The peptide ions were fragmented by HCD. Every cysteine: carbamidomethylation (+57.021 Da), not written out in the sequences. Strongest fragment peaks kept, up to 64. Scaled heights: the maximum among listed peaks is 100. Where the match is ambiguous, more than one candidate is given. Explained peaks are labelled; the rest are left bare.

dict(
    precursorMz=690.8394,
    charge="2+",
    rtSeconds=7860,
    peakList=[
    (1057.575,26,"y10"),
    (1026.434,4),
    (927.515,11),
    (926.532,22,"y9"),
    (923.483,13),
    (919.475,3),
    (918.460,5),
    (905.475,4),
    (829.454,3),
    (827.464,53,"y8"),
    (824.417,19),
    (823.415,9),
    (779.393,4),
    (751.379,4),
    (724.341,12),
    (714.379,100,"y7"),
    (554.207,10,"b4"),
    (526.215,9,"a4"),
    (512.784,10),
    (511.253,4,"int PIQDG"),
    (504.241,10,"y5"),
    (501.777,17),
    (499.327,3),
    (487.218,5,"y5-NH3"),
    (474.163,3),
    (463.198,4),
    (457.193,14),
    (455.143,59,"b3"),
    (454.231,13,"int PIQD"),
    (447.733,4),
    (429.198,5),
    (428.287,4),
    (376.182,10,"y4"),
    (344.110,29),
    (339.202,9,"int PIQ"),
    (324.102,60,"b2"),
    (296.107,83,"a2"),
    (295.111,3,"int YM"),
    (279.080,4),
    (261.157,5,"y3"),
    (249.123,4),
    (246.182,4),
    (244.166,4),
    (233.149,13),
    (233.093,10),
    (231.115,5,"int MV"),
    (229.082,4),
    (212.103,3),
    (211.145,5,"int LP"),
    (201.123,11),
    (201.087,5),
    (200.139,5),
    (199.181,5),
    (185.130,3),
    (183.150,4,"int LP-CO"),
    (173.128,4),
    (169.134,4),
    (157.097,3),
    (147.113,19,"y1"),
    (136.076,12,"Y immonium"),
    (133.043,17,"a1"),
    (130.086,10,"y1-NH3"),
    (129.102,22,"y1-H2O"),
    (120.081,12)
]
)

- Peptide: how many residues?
  Residues: 12.

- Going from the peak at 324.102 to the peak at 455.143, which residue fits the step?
  Delta = 131.041; match: methionine (M) (residue mass 131.040).

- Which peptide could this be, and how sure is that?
  1. CYMVLPIQDGGK | 0.99

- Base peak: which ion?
  For m/z 714.379, the assignment is y7: the last 7 residues (PIQDGGK), charge 1+.